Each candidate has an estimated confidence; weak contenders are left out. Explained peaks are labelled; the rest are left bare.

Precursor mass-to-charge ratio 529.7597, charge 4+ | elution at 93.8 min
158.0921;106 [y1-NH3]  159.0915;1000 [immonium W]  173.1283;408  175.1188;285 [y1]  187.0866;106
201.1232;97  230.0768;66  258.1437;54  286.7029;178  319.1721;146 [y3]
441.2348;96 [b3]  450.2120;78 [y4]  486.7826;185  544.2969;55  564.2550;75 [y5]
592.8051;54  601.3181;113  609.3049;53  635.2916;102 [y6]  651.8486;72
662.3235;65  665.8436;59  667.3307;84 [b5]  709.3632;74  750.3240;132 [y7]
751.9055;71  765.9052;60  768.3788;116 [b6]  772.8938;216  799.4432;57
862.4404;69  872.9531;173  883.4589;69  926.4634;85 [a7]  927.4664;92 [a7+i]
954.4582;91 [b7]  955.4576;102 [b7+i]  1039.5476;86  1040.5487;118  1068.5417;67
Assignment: RHFPETWLWLDANMGSR, confident
Formula: C96H138N28O25S | Calculated mass: 2115.0109 Da | Precursor error: -0.6 ppm | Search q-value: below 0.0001 | From protein: CD109 antigen (CD109, A0A3Q2H3X2) | Protein's organism: Equus caballus | Measured neutral mass: 2115.010 Da | Order taken from the database: R1-F3, P4-E5, L8-L10, G15-S16

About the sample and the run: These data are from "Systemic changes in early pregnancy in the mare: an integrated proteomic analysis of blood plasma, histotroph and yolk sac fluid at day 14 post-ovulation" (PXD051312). The analysed material came from Equus caballus. Plasma lysed in Na2CO3 with inhibitors, sonicated, urea/thiourea denatured, reduced (DTT), alkylated (iodoacetamide), Lys-C/trypsin digested, lipids precipitated with formic acid, desalted; processed in batches of 12; LC-MS/MS on Orbitrap (Exactive Plus / Exploris 480). Digestion was done with trypsin. Peptide fragmentation: HCD.